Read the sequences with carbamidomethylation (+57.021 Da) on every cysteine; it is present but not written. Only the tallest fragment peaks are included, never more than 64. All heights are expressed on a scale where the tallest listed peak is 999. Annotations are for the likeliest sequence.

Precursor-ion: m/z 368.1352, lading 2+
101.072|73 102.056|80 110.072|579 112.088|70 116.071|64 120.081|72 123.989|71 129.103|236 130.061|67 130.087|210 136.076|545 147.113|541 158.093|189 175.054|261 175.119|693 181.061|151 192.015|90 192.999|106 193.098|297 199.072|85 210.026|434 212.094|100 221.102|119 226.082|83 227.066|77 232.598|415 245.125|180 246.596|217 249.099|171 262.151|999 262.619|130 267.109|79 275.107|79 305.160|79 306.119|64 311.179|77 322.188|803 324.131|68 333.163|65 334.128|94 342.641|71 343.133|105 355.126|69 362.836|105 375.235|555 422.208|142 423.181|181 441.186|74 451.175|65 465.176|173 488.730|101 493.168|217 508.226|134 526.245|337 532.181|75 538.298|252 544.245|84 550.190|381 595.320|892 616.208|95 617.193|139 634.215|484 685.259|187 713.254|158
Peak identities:
y6	634.215
y6-18	616.208
b2-18	199.072
Peptide candidates:
1) TDCPGDA, probability 40%
Neutral mass: 734.256 Da

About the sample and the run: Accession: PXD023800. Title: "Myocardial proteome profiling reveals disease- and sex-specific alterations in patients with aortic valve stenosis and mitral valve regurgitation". Sample species: Homo sapiens. Sample conditions: run type: pooled QC; method: Q Exactive HF-X, label-free data-dependent acquisition, unfractionated. Protease for the digest: trypsin. Fragmentation used: HCD.